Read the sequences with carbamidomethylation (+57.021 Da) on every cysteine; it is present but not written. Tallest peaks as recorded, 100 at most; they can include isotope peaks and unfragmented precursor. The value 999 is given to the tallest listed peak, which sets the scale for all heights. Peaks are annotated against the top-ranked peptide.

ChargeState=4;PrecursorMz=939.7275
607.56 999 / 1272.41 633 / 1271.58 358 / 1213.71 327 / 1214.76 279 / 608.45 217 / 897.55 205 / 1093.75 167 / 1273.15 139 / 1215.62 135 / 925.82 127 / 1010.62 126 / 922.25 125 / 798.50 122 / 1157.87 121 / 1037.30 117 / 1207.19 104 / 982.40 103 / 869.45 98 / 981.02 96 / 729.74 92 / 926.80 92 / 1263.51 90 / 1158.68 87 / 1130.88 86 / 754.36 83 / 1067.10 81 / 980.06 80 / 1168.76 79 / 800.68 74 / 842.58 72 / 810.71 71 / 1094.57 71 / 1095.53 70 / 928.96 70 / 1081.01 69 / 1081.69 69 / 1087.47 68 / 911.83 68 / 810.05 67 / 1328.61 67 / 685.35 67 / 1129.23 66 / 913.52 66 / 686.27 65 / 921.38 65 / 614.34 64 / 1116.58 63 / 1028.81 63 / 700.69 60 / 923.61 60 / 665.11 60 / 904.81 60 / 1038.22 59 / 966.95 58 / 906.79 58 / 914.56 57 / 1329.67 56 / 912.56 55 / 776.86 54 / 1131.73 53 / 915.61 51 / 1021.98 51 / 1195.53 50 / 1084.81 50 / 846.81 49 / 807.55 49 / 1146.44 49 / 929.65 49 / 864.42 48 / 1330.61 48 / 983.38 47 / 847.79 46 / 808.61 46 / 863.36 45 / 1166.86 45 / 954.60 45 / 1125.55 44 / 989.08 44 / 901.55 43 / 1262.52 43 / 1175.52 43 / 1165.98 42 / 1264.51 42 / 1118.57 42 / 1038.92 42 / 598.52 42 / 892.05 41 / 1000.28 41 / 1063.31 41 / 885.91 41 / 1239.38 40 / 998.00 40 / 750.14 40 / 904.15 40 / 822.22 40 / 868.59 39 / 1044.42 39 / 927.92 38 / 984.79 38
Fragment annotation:
y9: 1116.58
y11 +DP: 1328.61
y30+++: 1130.88
b18++: 980.06
b19++ +N: 1037.30
b20++ +L: 1093.75
b20+++: 729.74
b21++ +Q: 1157.87
b12++ or y10++: 607.56
y10 or b12: 1213.71
y21++ or b23++: 1271.58
y11 M+1: 1329.67
Possible peptides: {"HDIITLLGVGGHWVTTEENLQLDPPDSHCLFLK isolated at M+1": "moderate", "HDIITLLGVGGHWVTTEENLQ(deam)LDPPDSHCLFLK": "very low", "HDIITLLGVGGHWVTTEEN(deam)LQLDPPDSHCLFLK": "very low"}

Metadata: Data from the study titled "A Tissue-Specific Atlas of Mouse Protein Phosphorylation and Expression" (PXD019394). Species: Mus musculus. Experimental condition: run type: fraction series; material: brain; extract: whole proteome, in-gel tryptic digest; fraction: 9. The peptides come from proteins digested with trypsin. Tandem mass spectra were obtained on LTQ Orbitrap by means of CID fragmentation. Expect fragment mass errors of up to 0.5 m/z.